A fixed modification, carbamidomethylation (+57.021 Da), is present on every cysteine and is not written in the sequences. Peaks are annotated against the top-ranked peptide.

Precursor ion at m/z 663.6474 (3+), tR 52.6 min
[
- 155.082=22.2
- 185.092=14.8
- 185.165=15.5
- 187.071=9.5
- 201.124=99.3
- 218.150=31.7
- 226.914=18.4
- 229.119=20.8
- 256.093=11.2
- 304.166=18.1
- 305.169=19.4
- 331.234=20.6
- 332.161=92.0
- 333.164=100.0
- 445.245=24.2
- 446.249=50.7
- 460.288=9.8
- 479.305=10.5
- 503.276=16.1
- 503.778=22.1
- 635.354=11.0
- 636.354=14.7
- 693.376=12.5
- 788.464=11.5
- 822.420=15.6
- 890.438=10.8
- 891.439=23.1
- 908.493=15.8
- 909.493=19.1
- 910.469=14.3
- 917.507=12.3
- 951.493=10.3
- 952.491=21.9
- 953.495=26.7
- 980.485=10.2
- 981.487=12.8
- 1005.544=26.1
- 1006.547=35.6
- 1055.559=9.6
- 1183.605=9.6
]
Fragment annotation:
m/z 460.29: y4
m/z 788.46: y7
m/z 917.51: y8
m/z 1183.61: y10
m/z 229.12: b2
m/z 201.12: a2
Plausible peptides:
- DLEEATM[+15.9949]Q[+0.9840]HESQIATLR | 70%
- anything else | 30%
Measured neutral mass: 1987.920 Da

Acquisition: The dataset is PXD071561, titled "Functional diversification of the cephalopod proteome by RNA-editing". Species: Doryteuthis pealeii. Protease used: trypsin. MS/MS on Orbitrap Exploris 480, fragmentation by HCD.